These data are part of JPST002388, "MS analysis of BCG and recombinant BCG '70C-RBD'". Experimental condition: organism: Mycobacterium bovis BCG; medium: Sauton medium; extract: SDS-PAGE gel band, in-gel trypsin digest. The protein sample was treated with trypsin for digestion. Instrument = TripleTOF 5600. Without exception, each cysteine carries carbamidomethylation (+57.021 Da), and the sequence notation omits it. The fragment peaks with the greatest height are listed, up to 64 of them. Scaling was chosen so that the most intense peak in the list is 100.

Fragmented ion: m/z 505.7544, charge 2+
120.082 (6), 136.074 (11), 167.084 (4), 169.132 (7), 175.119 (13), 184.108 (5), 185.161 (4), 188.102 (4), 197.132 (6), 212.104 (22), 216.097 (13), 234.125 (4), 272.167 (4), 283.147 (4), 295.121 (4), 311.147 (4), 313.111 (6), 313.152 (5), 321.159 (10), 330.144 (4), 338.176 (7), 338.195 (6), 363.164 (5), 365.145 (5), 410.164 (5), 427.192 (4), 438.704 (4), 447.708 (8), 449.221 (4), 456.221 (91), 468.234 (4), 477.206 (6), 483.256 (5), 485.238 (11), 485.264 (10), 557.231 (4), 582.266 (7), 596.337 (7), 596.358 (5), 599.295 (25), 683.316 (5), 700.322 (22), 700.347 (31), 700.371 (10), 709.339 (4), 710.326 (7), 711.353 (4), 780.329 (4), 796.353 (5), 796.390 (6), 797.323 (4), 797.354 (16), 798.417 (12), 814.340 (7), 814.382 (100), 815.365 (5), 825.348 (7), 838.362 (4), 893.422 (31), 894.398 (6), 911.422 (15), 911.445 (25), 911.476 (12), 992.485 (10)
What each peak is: 175.119: y1, 338.176: y2, 599.295: y4, 700.347: y5, 814.382: y6, 911.445: y7, 456.221: y7^2, 197.132: b2, 321.159: y2-NH3, 582.266: y4-NH3, 683.316: y5-NH3, 797.354: y6-NH3, 893.422: y7-H2O, 894.398: y7-NH3, 447.708: y7-NH3^2, 169.132: a2, 184.108: internal PN-CO, 188.102: internal NT-CO, 212.104: internal PN, 216.097: internal NT, 313.152: internal PNT, 330.144: internal NTN, 363.164: internal TNF, 427.192: internal PNTN, 477.206: internal NTNF, 120.082: immonium F, 136.074: immonium Y
Putative peptide: VPNTNFYR (prob. 0.99)
PTMs: none | Calculated monoisotopic mass: 1009.4981 Da | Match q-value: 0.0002